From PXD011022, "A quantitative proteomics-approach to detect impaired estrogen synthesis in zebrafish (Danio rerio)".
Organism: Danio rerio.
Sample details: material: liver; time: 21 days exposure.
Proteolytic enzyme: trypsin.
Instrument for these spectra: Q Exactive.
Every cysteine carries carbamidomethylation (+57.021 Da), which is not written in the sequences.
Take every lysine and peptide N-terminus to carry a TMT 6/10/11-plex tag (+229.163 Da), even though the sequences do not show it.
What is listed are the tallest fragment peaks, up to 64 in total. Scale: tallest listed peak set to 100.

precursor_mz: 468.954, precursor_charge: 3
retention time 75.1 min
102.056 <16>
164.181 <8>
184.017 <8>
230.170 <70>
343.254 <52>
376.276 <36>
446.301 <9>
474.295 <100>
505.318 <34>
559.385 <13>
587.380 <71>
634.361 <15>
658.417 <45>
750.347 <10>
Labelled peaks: 102.056 (immonium E); 230.170 (tag ion); 343.254 (b1); 376.276 (y1); 446.301 (a2); 474.295 (b2); 505.318 (y2); 559.385 (a3); 587.380 (b3); 634.361 (y3); 658.417 (b4)
Shortlist:
#1 LMIALEEK	0.99
Modifications: only the fixed ones; Theoretical neutral mass: 1403.8464 Da; Explained intensity: 95%; Bond coverage: 7 of 7; Protein's organism: Danio rerio; Measured neutral mass: 1403.840 Da; Stretches of unproven order: none